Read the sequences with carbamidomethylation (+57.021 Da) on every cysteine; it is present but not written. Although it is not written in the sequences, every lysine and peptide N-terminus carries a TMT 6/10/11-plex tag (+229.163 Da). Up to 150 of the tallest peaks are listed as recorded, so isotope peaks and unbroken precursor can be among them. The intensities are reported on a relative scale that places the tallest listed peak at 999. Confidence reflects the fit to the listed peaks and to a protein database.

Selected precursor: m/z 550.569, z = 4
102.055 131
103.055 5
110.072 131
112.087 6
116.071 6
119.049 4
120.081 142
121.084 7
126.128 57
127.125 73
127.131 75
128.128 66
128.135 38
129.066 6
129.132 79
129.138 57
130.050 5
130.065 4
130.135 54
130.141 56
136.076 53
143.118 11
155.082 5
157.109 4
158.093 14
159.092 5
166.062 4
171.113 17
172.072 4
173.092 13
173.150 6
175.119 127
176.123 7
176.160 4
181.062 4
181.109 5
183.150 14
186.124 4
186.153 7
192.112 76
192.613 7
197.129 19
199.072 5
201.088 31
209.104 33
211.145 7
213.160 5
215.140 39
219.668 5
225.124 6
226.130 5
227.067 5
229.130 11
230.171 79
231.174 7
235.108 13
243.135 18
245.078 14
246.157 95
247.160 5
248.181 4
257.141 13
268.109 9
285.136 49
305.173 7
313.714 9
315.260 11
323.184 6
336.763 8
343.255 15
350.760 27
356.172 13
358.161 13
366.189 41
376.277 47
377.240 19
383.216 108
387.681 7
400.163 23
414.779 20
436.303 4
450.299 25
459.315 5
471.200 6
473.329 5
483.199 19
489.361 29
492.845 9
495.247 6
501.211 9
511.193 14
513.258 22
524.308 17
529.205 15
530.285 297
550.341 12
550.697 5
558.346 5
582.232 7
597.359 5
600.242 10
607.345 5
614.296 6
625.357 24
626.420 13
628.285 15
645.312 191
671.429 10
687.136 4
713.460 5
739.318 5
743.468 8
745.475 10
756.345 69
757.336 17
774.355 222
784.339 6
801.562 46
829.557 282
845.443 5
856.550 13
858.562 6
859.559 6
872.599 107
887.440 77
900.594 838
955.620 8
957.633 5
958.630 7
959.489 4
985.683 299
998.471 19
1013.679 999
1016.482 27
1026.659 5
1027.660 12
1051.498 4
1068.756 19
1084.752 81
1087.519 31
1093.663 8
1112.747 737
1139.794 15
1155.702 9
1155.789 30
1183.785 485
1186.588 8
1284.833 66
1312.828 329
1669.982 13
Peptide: IKEAIVAEIEDFHAR, probability 99%
Molecular formula: C94[13C]8H165N23[15N]2O28
Calculated monoisotopic mass: 2198.2465 Da
Share of listed intensity explained: 91%
Backbone bonds with an ion: 14 of 14
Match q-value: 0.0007
Protein: Mitogen-activated protein kinase 7 (MAPK7, Q13164)
Protein's organism: Homo sapiens
Measured neutral mass: 2198.247 Da
Residues the ladder does not order: none
Fragment ions: 1013.679 b5; 900.594 b4; 1112.747 b6; 1183.785 b7; 1312.828 b8; 985.683 a5; 530.285 y4; 829.557 b3; 774.355 y6; 645.312 y5; 120.081 imm F; 110.072 imm H; 102.055 imm E; 175.119 y1; 383.216 y3; 872.599 a4; 246.157 y2; 1084.752 a6; 129.132 reporter ion; 230.171 intact tag; 887.440 y7; 192.112 y3++; 127.131 reporter ion; 127.125 reporter ion; 756.345 y6-H2O; 1284.833 a8; 128.128 reporter ion; 129.138 reporter ion; 126.128 reporter ion; 130.141 reporter ion; 130.135 reporter ion; 285.136 internal-FH; 801.562 a3; 366.189 y3-NH3; 215.140 internal-EI-CO; 128.135 reporter ion; 209.104 internal-HA; 201.088 internal-EA; 1087.519 y9; 1155.789 a7; 1016.482 y8; 350.760 b2++; 400.163 internal-DFH; 513.258 y4-NH3; 998.471 y8-H2O; 243.135 internal-EI; 757.336 y6-NH3; 171.113 internal-VA; 529.205 internal-EDFH; 343.255 b1; 628.285 y5-NH3; 158.093 y1-NH3; 245.078 internal-ED; 358.161 internal-IED; 1669.982 b11; 173.092 internal-EA-CO; 257.141 internal-FH-CO; 356.172 internal-FHA; 229.130 y2-NH3; 315.260 a1; 143.118 internal-VA-CO; 671.429 internal-KEAI; 1186.588 y10; 231.174 intact tag isotope; 121.084 imm F isotope; 387.681 y6++; 176.123 y1 isotope; 192.613 y3++ isotope; 225.124 internal-EI-H2O; 471.200 internal-DFHA; 112.087 imm R-NH3; 227.067 internal-ED-H2O; 213.160 internal-IV; 558.346 internal-KEA; 181.109 internal-HA-CO; 713.460 b9++; 247.160 y2 isotope; 157.109 y1-H2O

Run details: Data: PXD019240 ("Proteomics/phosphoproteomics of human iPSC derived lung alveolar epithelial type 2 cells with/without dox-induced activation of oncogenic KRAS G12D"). Origin (species): Homo sapiens. Experimental condition: strain: iPSC line with NKX2-1 GFP and SFTPC tdTomato reporters; material: iPSC-derived alveolar epithelial type 2 cells; genotype: doxycycline-inducible KRAS G12D in AAVS1; extract: whole proteome; tmt mix: doxycycline vs vehicle. enzyme=trypsin. Instrument = Q Exactive HF-X. Multiply charged fragments may be listed at their singly charged m/z, since the data were charge-deconvoluted.